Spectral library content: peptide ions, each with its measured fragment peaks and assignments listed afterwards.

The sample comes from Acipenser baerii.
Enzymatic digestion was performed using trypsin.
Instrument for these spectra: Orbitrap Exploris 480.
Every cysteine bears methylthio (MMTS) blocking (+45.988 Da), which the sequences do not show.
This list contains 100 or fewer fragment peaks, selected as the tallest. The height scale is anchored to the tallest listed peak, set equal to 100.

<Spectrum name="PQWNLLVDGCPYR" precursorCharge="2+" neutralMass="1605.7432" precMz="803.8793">
<mz_values>1381.640 641.252 226.119 968.434 1195.552 855.347 1081.516 136.075 756.278 115.086 921.391 198.124 129.090 1020.472 297.119 147.107 863.365 540.230 159.087 703.293 193.097 101.071 526.240 460.186 175.119 272.172 120.081 509.214 1491.676 110.071 629.299 588.241 170.060 262.141 377.165 240.098 412.199 435.235 283.145 418.209 301.129 187.072 349.152 130.085 498.253 204.135 386.243 466.233 221.131 292.127 163.357 256.131 106.154 270.127 116.806</mz_values>
<intensity_values>100 89 85 66 57 55 39 36 34 29 25 22 18 18 18 17 17 16 15 15 14 14 14 13 13 12 11 11 11 10 10 10 9 9 8 8 8 8 7 7 6 6 6 6 6 6 5 4 4 4 3 3 3 3 3</intensity_values>
<assignment>"y11" "y5" "b2" "y8" "y10" "y7" "y9" "immonium Y" "y6" "" "" "a2" "" "" "" "" "" "" "" "" "" "immonium Q" "b4" "" "y1" "" "" "b4-NH3" "y12-H2O" "" "" "" "" "" "" "" "b3" "y3" "" "y3-NH3" "internal-WN" "" "" "" "" "" "" "" "" "" "" "" "" "" ""</assignment>
</Spectrum>
Estimated probability: 99%

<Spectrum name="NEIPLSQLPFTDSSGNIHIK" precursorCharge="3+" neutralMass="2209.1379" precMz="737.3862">
<mz_values>1315.671 244.098 1231.448 159.091 216.097 1129.383 662.187 1045.371 357.172 426.235 398.176 242.148 539.314 338.177 284.121 226.087 183.147 1071.535 131.109 211.144 259.129 1056.477 547.162 511.323 1169.562 1372.480 199.085 381.140 298.163 719.214 855.471 340.097 408.224 970.496 1218.612 463.224 550.229 136.076 353.145 301.128 673.346 1297.661 147.112 859.307 102.055 919.411 454.136 329.182 730.256 110.071 301.198 530.137 681.403 645.160 827.287 957.334 157.085 264.055 1853.960 1428.745 187.078 565.178 1341.493 175.119 132.073 185.086 237.123 494.248 251.149 249.160 272.171 502.139 467.192 311.168 678.313 181.060 1028.497 370.172 201.124 636.364 280.164 430.245 260.196 239.154 461.197 315.202 393.085 173.094 171.078 208.097 191.065 256.129</mz_values>
<intensity_values>100 68 49 46 45 34 30 30 26 25 25 23 23 21 21 19 18 18 18 18 16 15 14 14 14 13 13 13 13 13 13 11 11 11 10 10 10 10 9 9 9 9 9 8 8 8 8 8 8 8 7 7 7 7 7 7 7 7 6 6 6 6 6 5 5 5 5 5 5 5 4 4 4 4 4 4 4 4 3 3 3 3 3 3 3 3 3 3 2 2 2 2</intensity_values>
<assignment>"y12" "" "" "" "a2" "" "" "" "b3" "internal-PLSQ" "" "" "internal-PLSQL" "" "" "" "" "y10" "" "" "" "" "" "" "" "" "" "" "" "" "y8" "" "" "y9" "y11" "" "" "" "" "" "" "y12-H2O" "y1" "" "immonium E" "" "" "a3" "" "immonium H" "" "" "y6" "" "" "" "" "" "y17" "y13" "" "" "" "" "" "" "" "" "" "" "" "" "" "" "" "" "" "" "" "" "" "" "y2" "" "" "" "" "" "" "" "" ""</assignment>
</Spectrum>
Estimated probability: 99%

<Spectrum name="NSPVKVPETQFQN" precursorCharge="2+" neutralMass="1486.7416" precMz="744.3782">
<mz_values>625.367 120.080 243.107 276.134 1080.570 174.088 261.120 202.082 129.095 101.071 244.088 325.224 879.497 1026.564 863.390 607.352 424.294 731.332 227.079 157.077 879.493 1227.642 603.275 133.061 861.486 197.129 846.366 456.211 165.102 1062.551 398.204 230.113 526.302 169.133 1213.432 408.187 851.468 1043.572 1286.677 952.511 962.483 1154.633 391.163 299.135 235.118 259.110 1154.623 1090.548 751.433 977.396 147.101 934.497 1062.556 1302.725 597.376 328.153 381.178 945.450 355.233 384.736 284.160 281.125 115.050 256.129 136.076 110.071 404.191 370.207 363.176 353.183 310.138 212.104</mz_values>
<intensity_values>100 90 58 55 45 42 38 37 37 36 35 33 33 32 32 29 26 26 24 24 23 20 20 20 19 18 18 18 17 16 16 16 16 15 15 15 15 14 14 14 14 14 13 13 13 11 11 11 11 11 10 10 9 9 8 8 8 8 7 6 6 5 5 5 5 5 4 4 4 4 3 3</intensity_values>
<assignment>"b6" "immonium F" "" "internal-QF" "b10" "a2" "y2" "b2" "" "immonium Q" "" "internal-PVK" "" "" "y7" "b6-H2O" "internal-PVKV" "internal-PETQFQ" "" "" "" "b11" "internal-PETQF" "y1" "" "internal-PV" "y7-NH3" "internal-PETQ" "" "" "b4" "internal-TQ" "b5" "internal-PV-CO" "" "y3" "b8" "" "y11" "b9" "" "" "y3-NH3" "b3" "" "" "" "y9" "" "" "" "b9-H2O" "b10-H2O" "" "a6" "internal-PET" "b4-NH3" "" "" "" "internal-SPV" "b3-H2O" "y1-H2O" "" "" "" "internal-QFQ" "a4" "" "" "internal-PET-H2O" "internal-TQ-H2O"</assignment>
</Spectrum>
Estimated probability: 99%